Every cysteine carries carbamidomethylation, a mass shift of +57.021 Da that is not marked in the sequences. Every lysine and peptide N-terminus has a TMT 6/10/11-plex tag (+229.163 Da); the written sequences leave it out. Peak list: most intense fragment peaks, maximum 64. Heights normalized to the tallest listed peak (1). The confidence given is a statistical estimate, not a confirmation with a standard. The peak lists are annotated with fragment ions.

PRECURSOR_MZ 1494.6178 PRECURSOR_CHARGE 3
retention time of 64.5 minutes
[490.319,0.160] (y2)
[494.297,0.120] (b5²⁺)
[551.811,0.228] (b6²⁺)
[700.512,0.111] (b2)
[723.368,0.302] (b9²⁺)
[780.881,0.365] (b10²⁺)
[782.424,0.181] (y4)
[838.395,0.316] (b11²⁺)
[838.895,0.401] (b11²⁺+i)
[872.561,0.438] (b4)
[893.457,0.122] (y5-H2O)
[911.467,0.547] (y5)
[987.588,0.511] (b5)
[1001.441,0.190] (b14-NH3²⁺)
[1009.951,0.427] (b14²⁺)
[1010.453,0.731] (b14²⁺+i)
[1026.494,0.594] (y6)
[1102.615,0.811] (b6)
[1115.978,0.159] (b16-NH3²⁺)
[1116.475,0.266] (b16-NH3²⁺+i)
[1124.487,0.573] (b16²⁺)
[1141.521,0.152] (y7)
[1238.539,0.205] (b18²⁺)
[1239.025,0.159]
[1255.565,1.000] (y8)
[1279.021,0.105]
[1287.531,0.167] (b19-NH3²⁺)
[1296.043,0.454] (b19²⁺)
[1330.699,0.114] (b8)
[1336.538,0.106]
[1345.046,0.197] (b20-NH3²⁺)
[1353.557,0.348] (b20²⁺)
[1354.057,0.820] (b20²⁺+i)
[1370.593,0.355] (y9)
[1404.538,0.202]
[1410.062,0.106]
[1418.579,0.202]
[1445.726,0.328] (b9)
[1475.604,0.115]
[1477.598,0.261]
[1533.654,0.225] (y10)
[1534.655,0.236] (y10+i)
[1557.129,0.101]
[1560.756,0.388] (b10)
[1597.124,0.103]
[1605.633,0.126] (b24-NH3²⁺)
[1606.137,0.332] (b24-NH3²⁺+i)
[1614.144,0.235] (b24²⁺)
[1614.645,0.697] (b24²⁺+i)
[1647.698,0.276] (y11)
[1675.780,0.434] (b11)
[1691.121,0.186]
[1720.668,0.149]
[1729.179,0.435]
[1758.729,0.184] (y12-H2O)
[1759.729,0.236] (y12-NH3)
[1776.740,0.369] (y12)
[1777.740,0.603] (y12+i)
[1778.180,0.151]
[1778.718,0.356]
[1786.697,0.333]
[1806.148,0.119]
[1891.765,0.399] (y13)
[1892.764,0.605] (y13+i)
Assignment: IKGDDDNNDDDNNDNDNNDDENYDNDDEYENK
How sure: confident, 99%
Precursor error: +0.6 ppm
Explained intensity: 84%
From protein: Transcription elongation factor SPT6, putative (PF3D7_1406200, Q8IM32)
Position in protein: 46-77
Protein's organism: Plasmodium falciparum
Residues whose order the peaks leave open: I1-K2, G3-D4, N12-D14, N15-D16, Y29-E30, N31-K32

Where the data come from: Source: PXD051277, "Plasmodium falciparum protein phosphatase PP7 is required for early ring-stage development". Organism of origin: Plasmodium falciparum 3D7. Experimental condition: strain: 3D7 DiCre PP7-HA:loxP; material: schizonts (saponin-lysed parasite pellet); medium: RPMI 1640 with Albumax II in human erythrocytes; extract: SMOAC phosphopeptide enrichment, basic reversed-phase fractionation; tmt channels: vehicle (DMSO) vs rapamycin-induced PP7 disruption, 5 each; fraction: fraction 4. The digest was prepared with trypsin. Fragmentation was carried out by CID, with Orbitrap Eclipse as the instrument.